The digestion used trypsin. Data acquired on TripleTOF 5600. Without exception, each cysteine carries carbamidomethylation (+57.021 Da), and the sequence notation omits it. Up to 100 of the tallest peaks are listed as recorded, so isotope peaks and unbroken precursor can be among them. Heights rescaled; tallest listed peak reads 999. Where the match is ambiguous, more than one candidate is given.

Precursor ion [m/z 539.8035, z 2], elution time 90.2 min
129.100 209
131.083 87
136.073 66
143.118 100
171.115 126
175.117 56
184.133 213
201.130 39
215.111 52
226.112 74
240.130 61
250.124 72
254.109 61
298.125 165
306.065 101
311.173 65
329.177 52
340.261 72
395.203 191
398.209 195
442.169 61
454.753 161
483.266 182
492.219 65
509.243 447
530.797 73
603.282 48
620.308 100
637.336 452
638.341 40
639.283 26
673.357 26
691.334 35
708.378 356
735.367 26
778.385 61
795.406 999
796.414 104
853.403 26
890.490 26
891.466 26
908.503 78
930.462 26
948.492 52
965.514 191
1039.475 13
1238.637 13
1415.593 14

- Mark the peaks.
  175.117: y1+ +R | 395.203: y3+ +YG | 509.243: y4+ +N | 637.336: y5+ +K | 708.378: y6+ +A | 795.406: y7+ +S | 398.209: y7++ | 908.503: y8+ +L | 454.753: y8++ | 965.514: y9+ +G | 483.266: y9++ | 171.115: b2+ +LG | 215.111: y2-NH3+ | 492.219: y4-NH3+ | 620.308: y5-NH3+ | 778.385: y7-NH3+ | 890.490: y8-H2O+ | 891.466: y8-NH3+ | 948.492: y9-NH3+ | 143.118: a2+ | 530.797: parent-H2O++ | 136.073: immonium Y | 638.341: y5+ 13C | 796.414: y7+ 13C

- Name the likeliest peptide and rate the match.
  LGLSAKNYGR, 99%

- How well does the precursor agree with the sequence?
  Referenced to the computed m/z of 539.8038, the error is -0.6 ppm.

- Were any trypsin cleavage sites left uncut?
  Number missed: 1, directly after K6.

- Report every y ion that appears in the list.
  y1, y3, y4, y5, y6, y7, y8 and y9.